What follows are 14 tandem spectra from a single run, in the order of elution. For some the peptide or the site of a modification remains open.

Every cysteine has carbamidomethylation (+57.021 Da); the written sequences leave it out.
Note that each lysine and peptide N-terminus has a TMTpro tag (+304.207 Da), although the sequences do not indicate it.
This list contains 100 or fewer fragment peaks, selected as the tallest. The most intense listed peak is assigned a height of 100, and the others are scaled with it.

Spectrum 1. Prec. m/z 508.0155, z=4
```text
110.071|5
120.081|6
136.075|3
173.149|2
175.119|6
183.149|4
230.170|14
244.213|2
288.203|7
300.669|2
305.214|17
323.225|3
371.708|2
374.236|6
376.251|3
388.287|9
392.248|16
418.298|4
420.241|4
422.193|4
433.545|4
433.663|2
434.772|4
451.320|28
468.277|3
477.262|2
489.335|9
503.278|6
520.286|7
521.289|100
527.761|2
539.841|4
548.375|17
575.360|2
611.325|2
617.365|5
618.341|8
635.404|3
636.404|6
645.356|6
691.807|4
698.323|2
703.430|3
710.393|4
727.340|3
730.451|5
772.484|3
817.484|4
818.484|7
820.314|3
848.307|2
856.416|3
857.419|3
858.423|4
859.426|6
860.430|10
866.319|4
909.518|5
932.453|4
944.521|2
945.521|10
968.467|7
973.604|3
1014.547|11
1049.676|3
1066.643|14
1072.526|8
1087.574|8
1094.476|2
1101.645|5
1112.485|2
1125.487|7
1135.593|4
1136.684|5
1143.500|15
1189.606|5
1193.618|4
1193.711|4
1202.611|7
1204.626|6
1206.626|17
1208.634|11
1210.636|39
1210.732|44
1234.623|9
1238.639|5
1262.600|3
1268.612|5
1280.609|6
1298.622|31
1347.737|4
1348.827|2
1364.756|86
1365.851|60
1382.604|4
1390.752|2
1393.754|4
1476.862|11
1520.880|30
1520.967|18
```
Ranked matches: unknown

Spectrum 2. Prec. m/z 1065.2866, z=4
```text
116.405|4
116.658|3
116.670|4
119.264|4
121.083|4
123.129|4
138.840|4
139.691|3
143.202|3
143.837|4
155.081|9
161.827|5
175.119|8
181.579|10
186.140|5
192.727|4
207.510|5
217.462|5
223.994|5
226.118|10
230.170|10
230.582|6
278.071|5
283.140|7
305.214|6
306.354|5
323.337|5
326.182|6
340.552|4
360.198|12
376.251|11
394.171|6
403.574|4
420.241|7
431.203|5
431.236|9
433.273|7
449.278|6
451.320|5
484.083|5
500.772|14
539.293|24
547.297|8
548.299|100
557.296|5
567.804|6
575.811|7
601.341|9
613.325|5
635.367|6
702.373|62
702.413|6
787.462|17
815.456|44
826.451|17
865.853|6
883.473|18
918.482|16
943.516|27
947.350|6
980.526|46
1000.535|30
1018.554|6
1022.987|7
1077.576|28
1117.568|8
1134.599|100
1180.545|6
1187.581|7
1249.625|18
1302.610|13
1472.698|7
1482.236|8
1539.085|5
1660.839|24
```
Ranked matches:
1. AGDPGLQGPAGAP[Oxidation]GEKGEPGDDGPSGLDGPPGPQGLAGQR, probability 30%
2. AGDPGLQGPAGAPGEKGEP[Oxidation]GDDGPSGLDGPPGPQGLAGQR, probability 5%
3. other, probability 65%
Same sequence; the site is what is uncertain.
Annotated peaks (top candidate): 155.081: int PG; 175.119: y1; 226.118: int PQ; 283.140: int QGP; 305.214: whole tag; 360.198: y3; 376.251: b1; 431.236: y4; 433.273: b2; 539.293: y11^2; 548.299: b3; 567.804: y12^2; 601.341: y6; 702.373: b5; 787.462: a6; 815.456: b6; 826.451: y8; 883.473: y9; 918.482: int P[Oxidation]GEKGE; 943.516: b7; 980.526: y10; 1000.535: b8; 1022.987: y22^2; 1077.576: y11; 1117.568: y12-NH3; 1134.599: y12; 1249.625: y13; 1660.839: y18

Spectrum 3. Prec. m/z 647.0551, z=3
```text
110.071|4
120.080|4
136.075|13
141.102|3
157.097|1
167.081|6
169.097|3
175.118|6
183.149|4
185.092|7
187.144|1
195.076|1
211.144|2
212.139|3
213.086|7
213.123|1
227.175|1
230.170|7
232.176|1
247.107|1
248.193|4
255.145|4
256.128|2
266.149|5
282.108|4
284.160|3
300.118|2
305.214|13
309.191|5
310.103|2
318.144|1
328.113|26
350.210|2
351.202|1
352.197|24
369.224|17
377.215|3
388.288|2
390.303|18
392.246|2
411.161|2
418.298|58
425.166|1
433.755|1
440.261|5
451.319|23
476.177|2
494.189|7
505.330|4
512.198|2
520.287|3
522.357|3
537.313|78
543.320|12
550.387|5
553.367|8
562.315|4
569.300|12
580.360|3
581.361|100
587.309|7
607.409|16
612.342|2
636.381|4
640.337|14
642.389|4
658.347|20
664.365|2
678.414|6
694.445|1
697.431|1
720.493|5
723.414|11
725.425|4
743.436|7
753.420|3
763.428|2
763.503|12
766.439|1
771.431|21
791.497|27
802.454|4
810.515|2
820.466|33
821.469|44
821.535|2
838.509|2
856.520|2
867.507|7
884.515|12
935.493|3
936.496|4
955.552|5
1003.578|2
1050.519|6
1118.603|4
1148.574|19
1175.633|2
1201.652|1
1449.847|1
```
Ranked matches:
1. EH[Oxidation]ALLAYTLGVK, probability 75%
2. other, probability 25%
Annotated peaks: 110.071: H immonium; 136.075: Y immonium; 305.214: whole tag; 377.215: b4-H2O^2; 433.755: b5-H2O^2; 451.319: y1; 550.387: y2; 569.300: b2-H2O; 587.309: b2; 607.409: y3; 640.337: b3-H2O; 658.347: b3; 720.493: y4; 743.436: a4; 753.420: b4-H2O; 771.431: b4; 821.535: y5; 856.520: a5; 884.515: b5; 955.552: b6; 1201.652: b8-H2O

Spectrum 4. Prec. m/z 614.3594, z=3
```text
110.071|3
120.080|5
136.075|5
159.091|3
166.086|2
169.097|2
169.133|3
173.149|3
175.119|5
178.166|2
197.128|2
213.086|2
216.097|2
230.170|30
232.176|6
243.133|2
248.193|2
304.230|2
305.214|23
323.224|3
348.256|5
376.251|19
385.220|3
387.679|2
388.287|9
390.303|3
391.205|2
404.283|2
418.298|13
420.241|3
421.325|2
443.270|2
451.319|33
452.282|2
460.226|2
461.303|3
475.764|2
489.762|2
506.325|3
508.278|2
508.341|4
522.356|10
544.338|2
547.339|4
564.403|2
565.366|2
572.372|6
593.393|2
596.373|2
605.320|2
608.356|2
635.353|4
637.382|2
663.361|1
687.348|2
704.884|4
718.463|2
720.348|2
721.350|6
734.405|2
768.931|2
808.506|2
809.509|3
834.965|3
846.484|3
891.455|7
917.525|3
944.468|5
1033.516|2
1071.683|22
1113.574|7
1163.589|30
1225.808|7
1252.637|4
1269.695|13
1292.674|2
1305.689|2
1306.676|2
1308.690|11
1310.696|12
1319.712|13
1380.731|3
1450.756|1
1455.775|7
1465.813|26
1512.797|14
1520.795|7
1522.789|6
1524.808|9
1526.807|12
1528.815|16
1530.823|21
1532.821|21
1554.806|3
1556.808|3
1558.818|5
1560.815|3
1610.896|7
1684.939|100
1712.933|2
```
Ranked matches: unknown

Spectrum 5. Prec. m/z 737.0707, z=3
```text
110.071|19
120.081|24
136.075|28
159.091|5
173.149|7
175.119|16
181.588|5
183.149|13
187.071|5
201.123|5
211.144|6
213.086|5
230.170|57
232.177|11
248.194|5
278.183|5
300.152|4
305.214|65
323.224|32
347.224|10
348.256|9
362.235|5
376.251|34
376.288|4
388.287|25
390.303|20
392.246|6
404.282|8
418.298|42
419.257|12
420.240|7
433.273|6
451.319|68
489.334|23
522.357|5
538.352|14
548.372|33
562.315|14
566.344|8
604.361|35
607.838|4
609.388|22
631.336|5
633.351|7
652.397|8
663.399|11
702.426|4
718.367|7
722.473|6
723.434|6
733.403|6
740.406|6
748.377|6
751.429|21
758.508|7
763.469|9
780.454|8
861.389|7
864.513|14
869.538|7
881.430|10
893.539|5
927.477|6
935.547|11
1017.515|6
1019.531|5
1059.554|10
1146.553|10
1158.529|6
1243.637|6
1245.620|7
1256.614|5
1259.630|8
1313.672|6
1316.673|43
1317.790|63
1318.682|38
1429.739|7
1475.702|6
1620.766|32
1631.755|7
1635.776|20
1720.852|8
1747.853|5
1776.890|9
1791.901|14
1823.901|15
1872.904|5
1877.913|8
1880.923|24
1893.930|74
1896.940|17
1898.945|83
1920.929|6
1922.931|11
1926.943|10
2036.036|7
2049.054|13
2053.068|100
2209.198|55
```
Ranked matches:
1. IAYQLAVEAESEQK with a sodium ion in place of a proton (+21.982 Da) (unlocalised), probability 90%
Annotated peaks: 136.075: Y immonium; 305.214: whole tag; 390.303: a1; 418.298: b1; 451.319: y1; 489.334: b2; 652.397: b3; 780.454: b4; 893.539: b5; 1017.515: y6; 1146.553: y7; 1245.620: y8; 1429.739: y10; 1720.852: y12; 1791.901: y13; 2209.198: precursor

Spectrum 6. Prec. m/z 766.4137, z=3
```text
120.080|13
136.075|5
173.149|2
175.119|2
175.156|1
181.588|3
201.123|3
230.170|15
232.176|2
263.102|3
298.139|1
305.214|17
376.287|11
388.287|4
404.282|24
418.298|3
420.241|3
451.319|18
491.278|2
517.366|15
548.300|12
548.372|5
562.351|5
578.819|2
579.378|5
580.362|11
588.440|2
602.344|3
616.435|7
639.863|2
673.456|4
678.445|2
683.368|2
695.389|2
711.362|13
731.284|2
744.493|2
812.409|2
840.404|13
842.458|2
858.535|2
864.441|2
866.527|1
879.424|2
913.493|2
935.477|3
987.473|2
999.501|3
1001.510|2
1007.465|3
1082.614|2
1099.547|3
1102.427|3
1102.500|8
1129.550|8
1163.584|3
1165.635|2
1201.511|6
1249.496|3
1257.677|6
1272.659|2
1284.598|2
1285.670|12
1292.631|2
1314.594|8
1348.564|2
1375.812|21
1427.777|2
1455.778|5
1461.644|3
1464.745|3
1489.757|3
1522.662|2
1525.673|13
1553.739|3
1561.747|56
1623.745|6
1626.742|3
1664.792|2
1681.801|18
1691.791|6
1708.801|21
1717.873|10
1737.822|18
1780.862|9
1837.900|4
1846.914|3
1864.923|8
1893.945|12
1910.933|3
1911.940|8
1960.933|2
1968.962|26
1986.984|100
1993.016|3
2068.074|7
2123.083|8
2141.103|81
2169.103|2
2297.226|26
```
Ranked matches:
1. VLVGANFEEVAFDEK with a sodium ion in place of a proton (+21.982 Da) (unlocalised), probability 90%
Annotated peaks: 120.080: F immonium; 305.214: whole tag; 376.287: a1; 404.282: b1; 451.319: y1; 517.366: b2; 562.351: y2-H2O; 580.362: y2; 588.440: a3; 616.435: b3; 673.456: b4; 695.389: y3; 744.493: b5; 842.458: y4; 858.535: b6; 913.493: y5; 1257.677: a9; 1285.670: b9; 1292.631: y8; 1427.777: a11; 1455.778: b11; 1553.739: y10; 1681.801: y12; 1717.873: b13; 1780.862: y13; 1846.914: b14; 1893.945: y14; 2297.226: precursor

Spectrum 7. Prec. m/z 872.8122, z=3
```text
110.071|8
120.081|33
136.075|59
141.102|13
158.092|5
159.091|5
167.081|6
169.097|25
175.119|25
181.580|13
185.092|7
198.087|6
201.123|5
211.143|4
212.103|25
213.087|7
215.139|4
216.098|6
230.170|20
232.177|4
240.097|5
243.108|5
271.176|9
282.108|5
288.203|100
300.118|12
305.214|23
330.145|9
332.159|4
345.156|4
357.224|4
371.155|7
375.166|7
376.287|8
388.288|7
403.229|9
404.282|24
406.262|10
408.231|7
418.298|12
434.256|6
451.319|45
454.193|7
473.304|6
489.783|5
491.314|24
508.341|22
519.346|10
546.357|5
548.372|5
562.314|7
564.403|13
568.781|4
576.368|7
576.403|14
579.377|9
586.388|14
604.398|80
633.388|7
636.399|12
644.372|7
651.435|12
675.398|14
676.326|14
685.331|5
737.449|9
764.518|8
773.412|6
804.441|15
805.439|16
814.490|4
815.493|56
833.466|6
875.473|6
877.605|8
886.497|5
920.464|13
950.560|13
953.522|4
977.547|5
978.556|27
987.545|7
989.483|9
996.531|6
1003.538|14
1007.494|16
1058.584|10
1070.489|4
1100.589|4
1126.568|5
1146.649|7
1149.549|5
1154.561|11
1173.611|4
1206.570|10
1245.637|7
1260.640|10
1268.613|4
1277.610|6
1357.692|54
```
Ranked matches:
1. VSLPNYPAIPSDATLEIQN[Deamidated]LR, probability 99%
Mods: deamidation on N19; Chemical formula: C111[13C]7H191N27[15N]2O37; Theoretical neutral mass: 2615.4131 Da; Intensity explained: 56%
Annotated peaks: 136.075: Y immonium; 141.102: int PA-CO; 158.092: y1-NH3; 167.081: int PS-H2O; 169.097: int PA; 175.119: y1; 185.092: int PS; 201.123: int SL; 211.143: int LP; 212.103: int PN; 215.139: int TL; 271.176: y2-NH3; 282.108: int PSD-H2O; 288.203: y2; 300.118: int PSD; 305.214: whole tag; 332.159: int YPA; 371.155: int PSDA; 375.166: int PNY; 376.287: a1; 403.229: y3; 404.282: b1; 473.304: b2-H2O; 491.314: b2; 576.403: a3; 586.388: b3-H2O; 604.398: b3; 644.372: y5; 773.412: y6; 815.493: b5; 886.497: y7; 950.560: a6; 978.556: b6; 987.545: y8; 1058.584: y9; 1146.649: b8; 1173.611: y10; 1260.640: y11; 1357.692: y12

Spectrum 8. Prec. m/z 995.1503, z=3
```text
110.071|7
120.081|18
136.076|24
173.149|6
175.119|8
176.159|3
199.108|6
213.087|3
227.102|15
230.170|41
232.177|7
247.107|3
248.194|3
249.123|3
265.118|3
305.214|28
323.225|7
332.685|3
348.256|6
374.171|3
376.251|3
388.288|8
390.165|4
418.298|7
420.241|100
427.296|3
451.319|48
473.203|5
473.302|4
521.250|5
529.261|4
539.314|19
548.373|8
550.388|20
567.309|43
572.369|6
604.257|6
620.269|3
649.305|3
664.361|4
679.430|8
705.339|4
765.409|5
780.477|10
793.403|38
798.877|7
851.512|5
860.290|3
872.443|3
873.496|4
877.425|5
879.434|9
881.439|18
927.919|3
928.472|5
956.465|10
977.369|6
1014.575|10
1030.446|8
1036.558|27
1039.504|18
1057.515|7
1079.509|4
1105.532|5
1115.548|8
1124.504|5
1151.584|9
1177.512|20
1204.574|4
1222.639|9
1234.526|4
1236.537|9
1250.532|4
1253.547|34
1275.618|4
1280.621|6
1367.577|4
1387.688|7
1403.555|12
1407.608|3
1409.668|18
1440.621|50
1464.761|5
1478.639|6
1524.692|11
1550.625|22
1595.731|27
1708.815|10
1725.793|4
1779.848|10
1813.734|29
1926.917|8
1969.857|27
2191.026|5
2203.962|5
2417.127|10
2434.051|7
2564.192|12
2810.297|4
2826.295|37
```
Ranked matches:
1. DFPEYTFAIADEEDYATEVK plus a sodium ion in place of a proton (+21.982 Da), site not determined, probability 90%
Annotated peaks: 120.081: F immonium; 136.076: Y immonium; 199.108: int PE-CO; 227.102: int PE; 247.107: int YT-H2O; 249.123: int TF; 265.118: int YT; 305.214: whole tag; 374.171: int FPE; 390.165: int PEY; 420.241: b1; 451.319: y1; 539.314: a2; 550.388: y2; 567.309: b2; 664.361: b3; 679.430: y3; 705.339: y9^2; 765.409: a4; 780.477: y4; 793.403: b4; 851.512: y5; 928.472: a5; 956.465: b5; 1014.575: y6; 1039.504: b6-H2O; 1057.515: b6; 1151.584: y7; 1204.574: b7; 1275.618: b8; 1280.621: y8; 1409.668: y9; 1524.692: y10; 1595.731: y11; 1708.815: y12; 1779.848: y13; 1926.917: y14; 1969.857: b14; 2191.026: y16; 2203.962: b16; 2417.127: y18; 2434.051: b18; 2564.192: y19

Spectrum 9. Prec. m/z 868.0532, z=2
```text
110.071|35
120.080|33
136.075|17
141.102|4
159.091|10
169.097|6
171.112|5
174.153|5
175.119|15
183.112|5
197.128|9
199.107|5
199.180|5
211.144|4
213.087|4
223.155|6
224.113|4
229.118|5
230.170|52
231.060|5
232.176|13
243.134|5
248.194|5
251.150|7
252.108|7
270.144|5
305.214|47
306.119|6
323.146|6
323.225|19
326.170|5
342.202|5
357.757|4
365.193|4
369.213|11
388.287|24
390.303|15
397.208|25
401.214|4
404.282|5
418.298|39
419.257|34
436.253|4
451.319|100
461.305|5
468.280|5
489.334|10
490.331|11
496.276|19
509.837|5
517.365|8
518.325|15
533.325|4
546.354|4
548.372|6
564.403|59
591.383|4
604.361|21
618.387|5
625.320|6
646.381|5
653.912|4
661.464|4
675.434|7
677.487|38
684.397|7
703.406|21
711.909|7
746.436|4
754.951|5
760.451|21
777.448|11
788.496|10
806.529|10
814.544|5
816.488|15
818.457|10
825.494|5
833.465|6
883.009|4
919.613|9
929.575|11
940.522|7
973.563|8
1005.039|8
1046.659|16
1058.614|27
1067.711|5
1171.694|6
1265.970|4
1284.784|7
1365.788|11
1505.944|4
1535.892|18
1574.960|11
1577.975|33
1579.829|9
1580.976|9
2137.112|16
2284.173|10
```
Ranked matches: no reliable match

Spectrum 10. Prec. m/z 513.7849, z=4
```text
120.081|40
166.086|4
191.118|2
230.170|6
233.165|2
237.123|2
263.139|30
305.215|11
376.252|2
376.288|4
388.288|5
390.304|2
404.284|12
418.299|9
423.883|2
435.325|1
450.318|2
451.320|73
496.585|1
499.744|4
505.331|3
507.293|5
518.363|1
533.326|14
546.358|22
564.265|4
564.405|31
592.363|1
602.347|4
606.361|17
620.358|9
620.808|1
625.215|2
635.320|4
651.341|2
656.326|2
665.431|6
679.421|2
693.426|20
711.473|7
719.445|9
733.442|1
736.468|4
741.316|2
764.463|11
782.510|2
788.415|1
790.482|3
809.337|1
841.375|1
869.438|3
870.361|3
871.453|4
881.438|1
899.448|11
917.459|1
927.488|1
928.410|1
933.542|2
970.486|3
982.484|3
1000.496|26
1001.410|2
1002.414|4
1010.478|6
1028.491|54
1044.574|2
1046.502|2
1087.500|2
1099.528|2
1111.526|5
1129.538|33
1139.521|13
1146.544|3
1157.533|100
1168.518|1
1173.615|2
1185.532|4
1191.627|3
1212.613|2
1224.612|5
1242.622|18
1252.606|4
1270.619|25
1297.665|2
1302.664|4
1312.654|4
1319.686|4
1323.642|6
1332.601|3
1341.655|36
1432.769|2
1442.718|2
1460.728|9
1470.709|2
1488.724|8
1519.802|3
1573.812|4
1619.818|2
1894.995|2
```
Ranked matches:
1. VESLQEEIAFLK + a calcium ion in place of two protons (+37.947 Da) (site open), probability 90%
Annotated peaks: 120.081: F immonium; 305.215: whole tag; 376.288: a1; 404.284: b1; 451.320: y1; 505.331: a2; 533.326: b2; 564.405: y2; 592.363: a3; 602.347: b3-H2O; 620.358: b3; 651.341: y8-H2O^2; 711.473: y3; 733.442: b4; 782.510: y4; 1000.496: a6; 1010.478: b6-H2O; 1028.491: b6; 1129.538: a7; 1139.521: b7-H2O; 1157.533: b7; 1173.615: y7-H2O; 1191.627: y7; 1242.622: a8; 1252.606: b8-H2O; 1270.619: b8; 1302.664: y8-NH3; 1319.686: y8; 1323.642: b9-H2O; 1341.655: b9; 1432.769: y9; 1460.728: a10; 1470.709: b10-H2O; 1488.724: b10; 1519.802: y10

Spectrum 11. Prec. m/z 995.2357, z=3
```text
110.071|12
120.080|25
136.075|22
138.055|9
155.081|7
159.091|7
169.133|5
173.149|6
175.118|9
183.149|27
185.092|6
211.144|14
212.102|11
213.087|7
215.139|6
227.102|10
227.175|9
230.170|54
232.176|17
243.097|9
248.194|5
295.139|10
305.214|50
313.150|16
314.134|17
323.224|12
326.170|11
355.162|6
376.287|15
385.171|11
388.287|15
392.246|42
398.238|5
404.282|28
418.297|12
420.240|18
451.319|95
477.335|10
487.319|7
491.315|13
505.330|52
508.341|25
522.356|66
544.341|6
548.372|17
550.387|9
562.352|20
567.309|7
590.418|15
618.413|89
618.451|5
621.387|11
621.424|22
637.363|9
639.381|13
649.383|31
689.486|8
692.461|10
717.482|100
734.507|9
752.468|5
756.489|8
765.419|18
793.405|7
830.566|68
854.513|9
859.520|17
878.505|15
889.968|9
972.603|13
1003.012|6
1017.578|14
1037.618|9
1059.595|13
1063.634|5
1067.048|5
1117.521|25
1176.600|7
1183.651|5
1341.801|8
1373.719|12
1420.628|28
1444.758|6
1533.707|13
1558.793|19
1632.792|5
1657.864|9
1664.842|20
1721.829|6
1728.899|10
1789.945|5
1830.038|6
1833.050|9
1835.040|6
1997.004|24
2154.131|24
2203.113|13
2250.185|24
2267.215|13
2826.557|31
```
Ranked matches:
1. SLLVIPNTLAVNAAQDSTDLVAK, carrying a sodium ion in place of a proton (+21.982 Da) at an undetermined site, probability 90%
Annotated peaks: 183.149: int IP-CO; 211.144: int IP; 212.102: int PN; 215.139: int TL; 227.175: int LL; 295.139: int PNT-H2O; 305.214: whole tag; 313.150: int PNT; 392.246: b1; 398.238: int LAVN; 451.319: y1; 477.335: a2; 487.319: b2-H2O; 505.330: b2; 522.356: y2; 590.418: a3; 618.413: b3; 621.424: y3; 689.486: a4; 717.482: b4; 734.507: y4; 830.566: b5; 1059.595: y7; 1183.651: y20^2; 1373.719: y10; 1444.758: y11; 1558.793: y12; 1657.864: y13; 1728.899: y14; 2154.131: y18; 2250.185: b19; 2267.215: y19

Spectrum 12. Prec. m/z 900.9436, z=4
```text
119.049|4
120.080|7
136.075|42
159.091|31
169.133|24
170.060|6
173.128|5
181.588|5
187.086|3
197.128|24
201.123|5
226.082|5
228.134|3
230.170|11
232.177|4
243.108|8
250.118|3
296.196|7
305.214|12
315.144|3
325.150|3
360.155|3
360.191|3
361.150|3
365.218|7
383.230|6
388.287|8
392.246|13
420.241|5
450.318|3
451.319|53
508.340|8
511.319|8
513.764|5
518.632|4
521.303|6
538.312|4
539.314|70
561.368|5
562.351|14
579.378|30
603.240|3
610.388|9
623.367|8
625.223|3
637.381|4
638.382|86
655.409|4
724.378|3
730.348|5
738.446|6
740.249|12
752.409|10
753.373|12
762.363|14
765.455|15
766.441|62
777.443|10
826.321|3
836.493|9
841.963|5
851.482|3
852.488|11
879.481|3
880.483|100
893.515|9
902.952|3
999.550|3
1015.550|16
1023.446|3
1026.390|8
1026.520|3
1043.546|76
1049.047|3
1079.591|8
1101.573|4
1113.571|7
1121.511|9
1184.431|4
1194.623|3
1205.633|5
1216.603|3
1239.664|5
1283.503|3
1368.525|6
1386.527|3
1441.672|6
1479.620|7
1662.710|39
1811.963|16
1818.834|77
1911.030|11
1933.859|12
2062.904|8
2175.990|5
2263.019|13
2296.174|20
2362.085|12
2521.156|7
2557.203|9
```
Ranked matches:
1. SFVQNYPVVSIEDPFDQDDWGAWQK + a sodium ion in place of a proton (+21.982 Da) (site open), probability 90%
Annotated peaks: 120.080: F immonium; 136.075: Y immonium; 159.091: W immonium; 169.133: int PV-CO; 173.128: int SI-CO; 197.128: int PV; 201.123: int SI; 228.134: int VQ; 243.108: int QN; 296.196: int PVV; 305.214: whole tag; 315.144: int WQ; 360.155: int DPF; 360.191: int YPV; 383.230: y3^2; 392.246: b1; 451.319: y1; 511.319: a2; 521.303: b2-H2O; 539.314: b2; 561.368: y2-H2O; 562.351: y2-NH3; 579.378: y2; 610.388: a3; 625.223: int PFD[Cation:Na]QD; 638.382: b3; 738.446: a4; 740.249: int PFD[Cation:Na]QDD; 765.455: y3; 766.441: b4; 836.493: y4; 852.488: a5; 880.483: b5; 893.515: y5; 1015.550: a6; 1023.446: y14-NH3^2; 1026.520: b6-NH3; 1043.546: b6; 1079.591: y6; 1194.623: y7; 1239.664: b8; 1818.834: y12; 1933.859: y13; 2062.904: y14; 2175.990: y15; 2263.019: y16; 2362.085: y17

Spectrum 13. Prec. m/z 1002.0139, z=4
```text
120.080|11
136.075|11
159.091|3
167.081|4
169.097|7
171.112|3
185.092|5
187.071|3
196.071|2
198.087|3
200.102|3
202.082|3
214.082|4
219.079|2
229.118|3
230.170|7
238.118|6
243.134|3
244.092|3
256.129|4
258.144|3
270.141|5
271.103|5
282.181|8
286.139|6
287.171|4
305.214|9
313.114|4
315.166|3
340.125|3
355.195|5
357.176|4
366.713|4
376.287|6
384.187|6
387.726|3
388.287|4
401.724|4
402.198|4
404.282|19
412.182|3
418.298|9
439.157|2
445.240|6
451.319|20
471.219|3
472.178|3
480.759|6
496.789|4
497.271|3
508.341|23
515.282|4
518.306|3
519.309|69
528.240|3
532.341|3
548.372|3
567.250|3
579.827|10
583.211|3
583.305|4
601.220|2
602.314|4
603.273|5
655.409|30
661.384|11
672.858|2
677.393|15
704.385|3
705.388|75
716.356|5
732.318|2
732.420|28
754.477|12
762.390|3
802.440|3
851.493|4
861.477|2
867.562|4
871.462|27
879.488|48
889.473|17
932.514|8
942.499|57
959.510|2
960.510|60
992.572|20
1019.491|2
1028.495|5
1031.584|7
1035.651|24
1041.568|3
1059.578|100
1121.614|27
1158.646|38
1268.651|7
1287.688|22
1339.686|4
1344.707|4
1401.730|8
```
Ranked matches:
1. INEAFIEM[Oxidation]ATTEDAQAAVDYYTTTPALVFGK, probability 99%
Mods: oxidation on M8; Chemical formula: C168[13C]14H280N36[15N]4O58S; Theoretical neutral mass: 4004.0262 Da; Intensity explained: 30%
Annotated peaks: 120.080: F immonium; 136.075: Y immonium; 282.181: int PAL; 286.139: int AVD; 305.214: whole tag; 357.176: int AAVD; 418.298: b1; 451.319: y1; 508.341: y2; 532.341: b2; 655.409: y3; 661.384: b3; 732.420: b4; 754.477: y4; 851.493: a5; 861.477: b5-H2O; 867.562: y5; 879.488: b5; 992.572: b6; 1035.651: y7; 1121.614: b7; 1268.651: b8; 1339.686: b9

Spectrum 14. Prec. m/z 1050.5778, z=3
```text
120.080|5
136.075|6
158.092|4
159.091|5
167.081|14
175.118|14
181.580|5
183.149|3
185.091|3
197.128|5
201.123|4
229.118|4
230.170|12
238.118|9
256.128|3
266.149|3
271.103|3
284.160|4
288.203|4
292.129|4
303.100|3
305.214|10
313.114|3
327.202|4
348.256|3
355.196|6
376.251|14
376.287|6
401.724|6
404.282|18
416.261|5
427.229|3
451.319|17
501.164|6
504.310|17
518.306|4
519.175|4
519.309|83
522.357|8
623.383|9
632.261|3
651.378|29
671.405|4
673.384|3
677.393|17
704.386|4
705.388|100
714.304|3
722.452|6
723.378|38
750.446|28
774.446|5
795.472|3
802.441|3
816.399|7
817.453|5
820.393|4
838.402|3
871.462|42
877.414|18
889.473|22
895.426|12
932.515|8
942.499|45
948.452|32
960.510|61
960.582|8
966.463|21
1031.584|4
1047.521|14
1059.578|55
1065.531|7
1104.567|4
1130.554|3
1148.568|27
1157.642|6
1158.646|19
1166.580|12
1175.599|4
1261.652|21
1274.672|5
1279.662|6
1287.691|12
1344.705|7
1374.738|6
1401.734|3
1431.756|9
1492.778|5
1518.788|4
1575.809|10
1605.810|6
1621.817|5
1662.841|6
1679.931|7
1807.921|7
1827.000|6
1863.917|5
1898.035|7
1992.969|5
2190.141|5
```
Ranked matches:
1. AQFVPLPVSVSVEFAVAATDCIAK and a sodium ion in place of a proton (+21.982 Da), position not fixed by the fragments, probability 40%
2. other, probability 60%
Annotated peaks: 120.080: F immonium; 305.214: whole tag; 348.256: a1; 376.251: b1; 451.319: y1; 504.310: b2; 522.357: y2; 623.383: a3; 651.378: b3; 722.452: a4; 750.446: b4; 795.472: y4; 960.582: b6; 1104.567: y7; 1175.599: y8; 1274.672: y9; 1492.778: y11; 1621.817: y12; 1807.921: y14; 2190.141: y18

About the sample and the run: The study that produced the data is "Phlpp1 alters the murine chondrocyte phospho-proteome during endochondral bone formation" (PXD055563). Source species: Mus musculus. The sample: material: chondrocytes; extract: total protein (unenriched); fraction: 04. The proteins underwent trypsin digestion. The mass spectrometer was Orbitrap Fusion Lumos.